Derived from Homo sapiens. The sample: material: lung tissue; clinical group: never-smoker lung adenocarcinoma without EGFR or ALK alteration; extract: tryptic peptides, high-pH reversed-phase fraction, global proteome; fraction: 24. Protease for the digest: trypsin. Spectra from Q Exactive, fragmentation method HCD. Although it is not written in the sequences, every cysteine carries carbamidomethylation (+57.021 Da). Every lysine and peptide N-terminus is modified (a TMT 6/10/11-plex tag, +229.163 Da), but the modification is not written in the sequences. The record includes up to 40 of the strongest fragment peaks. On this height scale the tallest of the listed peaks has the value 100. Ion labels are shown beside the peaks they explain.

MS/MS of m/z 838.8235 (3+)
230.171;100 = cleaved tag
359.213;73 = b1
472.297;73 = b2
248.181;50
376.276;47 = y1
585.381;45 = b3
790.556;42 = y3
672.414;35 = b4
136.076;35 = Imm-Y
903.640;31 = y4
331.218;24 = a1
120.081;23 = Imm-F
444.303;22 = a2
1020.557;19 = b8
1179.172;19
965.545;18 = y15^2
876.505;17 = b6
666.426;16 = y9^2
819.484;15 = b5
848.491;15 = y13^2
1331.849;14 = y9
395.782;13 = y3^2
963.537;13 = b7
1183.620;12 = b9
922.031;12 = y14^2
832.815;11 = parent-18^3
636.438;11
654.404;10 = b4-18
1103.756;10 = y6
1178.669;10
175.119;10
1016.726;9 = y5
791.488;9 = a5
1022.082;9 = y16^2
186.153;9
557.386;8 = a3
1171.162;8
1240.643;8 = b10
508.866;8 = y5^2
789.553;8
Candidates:
#1 EIISFGSGYGGNSLLGKK (0.99)
Modified residues: only the fixed ones
Elemental formula: C106[13C]12H191N24[15N]3O32
Monoisotopic mass: 2513.4462 Da
Precursor mass error: +1.0 ppm
Matched intensity: 87%
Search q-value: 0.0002